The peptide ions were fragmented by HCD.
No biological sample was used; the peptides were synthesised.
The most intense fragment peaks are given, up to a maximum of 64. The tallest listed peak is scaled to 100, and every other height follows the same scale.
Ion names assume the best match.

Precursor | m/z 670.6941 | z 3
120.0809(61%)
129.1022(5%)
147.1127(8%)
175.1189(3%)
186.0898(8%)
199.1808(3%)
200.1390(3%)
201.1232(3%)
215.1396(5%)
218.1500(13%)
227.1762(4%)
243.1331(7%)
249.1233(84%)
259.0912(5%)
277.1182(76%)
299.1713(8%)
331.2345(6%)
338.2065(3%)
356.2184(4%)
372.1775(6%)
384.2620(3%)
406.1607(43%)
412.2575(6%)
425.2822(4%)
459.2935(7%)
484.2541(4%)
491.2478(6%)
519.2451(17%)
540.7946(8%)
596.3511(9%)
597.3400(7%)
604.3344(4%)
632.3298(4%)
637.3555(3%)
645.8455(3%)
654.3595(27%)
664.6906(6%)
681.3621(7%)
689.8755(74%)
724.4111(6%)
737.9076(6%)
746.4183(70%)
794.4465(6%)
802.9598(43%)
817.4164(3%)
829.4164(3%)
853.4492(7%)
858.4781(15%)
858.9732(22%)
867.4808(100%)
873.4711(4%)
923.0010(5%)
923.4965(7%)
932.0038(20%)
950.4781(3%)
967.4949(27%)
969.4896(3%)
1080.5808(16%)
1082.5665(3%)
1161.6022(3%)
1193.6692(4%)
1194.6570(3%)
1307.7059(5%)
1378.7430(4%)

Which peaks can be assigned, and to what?
  867.4808 y15(2+)
  249.1233 a2
  277.1182 b2
  689.8755 y12(2+)
  746.4183 y13(2+)
  120.0809 imm. F
  802.9598 y14(2+)
  406.1607 b3
  967.4949 y8
  654.3595 y11(2+)
  858.9732 y15-NH3(2+)
  932.0038 y16(2+)
  519.2451 b4
  1080.5808 y9
  858.4781 y15-H2O(2+)
  218.1500 y2
  596.3511 y5
  147.1127 y1
  299.1713 internal-LAN
  540.7946 y9(2+)
  597.3400 y10(2+)
  459.2935 y4
  243.1331 internal-EL
  853.4492 y7
  681.3621 y12-NH3(2+)
  923.4965 y16-H2O(2+) M+1
  491.2478 a4
  724.4111 y6
  737.9076 y13-NH3(2+)
  331.2345 y3
  372.1775 internal-EEL
  664.6906 p-H2O(3+)
  412.2575 internal-LLAN
  794.4465 y14-NH3(2+)
  1307.7059 y11
  923.0010 y16-H2O(2+)
  215.1396 internal-EL-CO
  129.1022 y1-H2O
  259.0912 internal-EE
  1193.6692 y10
  484.2541 y8(2+)
  604.3344 a5
  1378.7430 y12
  356.2184 internal-ELL
  227.1762 internal-LL
  632.3298 b5
  338.2065 internal-ELL-H2O
  199.1808 internal-LL-CO
  200.1390 y2-H2O
  201.1232 y2-NH3
  645.8455 y11-NH3(2+)
  950.4781 y8-NH3
  817.4164 b7

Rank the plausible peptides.
FEELLANLLNEQHQIAK
Certainty: near certain, 99%

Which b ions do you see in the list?
b2, b3, b4, b5 and b7.

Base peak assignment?
m/z 867.4808 is identified as y15(2+), representing the last 15 residues (ELLANLLNEQHQIAK), charge 2+.